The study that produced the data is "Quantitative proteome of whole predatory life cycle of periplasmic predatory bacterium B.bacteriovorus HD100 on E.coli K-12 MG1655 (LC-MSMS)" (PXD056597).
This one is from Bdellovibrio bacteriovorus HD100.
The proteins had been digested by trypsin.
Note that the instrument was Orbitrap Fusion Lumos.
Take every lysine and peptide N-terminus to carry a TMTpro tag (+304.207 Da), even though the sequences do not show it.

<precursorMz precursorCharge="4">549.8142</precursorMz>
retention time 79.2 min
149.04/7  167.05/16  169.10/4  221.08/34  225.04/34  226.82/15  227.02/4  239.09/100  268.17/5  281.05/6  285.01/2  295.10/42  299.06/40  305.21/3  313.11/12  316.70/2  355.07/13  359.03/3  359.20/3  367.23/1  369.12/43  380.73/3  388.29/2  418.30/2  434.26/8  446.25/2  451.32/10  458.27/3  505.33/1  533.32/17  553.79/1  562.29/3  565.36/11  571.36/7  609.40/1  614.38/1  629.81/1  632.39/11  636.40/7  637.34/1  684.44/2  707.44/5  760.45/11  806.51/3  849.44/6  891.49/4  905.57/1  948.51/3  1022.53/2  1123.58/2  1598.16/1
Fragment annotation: {"451.32": "y1 +K", "565.36": "y2 +N", "636.40": "y3 +A", "707.44": "y4 +A", "806.51": "y5 +V", "905.57": "y6 +V", "434.26": "b1 +E", "533.32": "b2 +V", "632.39": "b3 +V", "760.45": "b4 +Q", "891.49": "b5 +M", "1022.53": "b6 +M", "1123.58": "b7 +T", "614.38": "b3-18", "505.33": "a2", "305.21": "tag ion"}
Assignment: EVVQMMTPAVVAANK - 0.99
PTMs: only the fixed ones | Molecular formula: C84[13C]14H168N20[15N]4O27S2 | Precursor error: -1.2 ppm | Taxon: Bdellovibrio bacteriovorus | Measured neutral mass: 2195.228 Da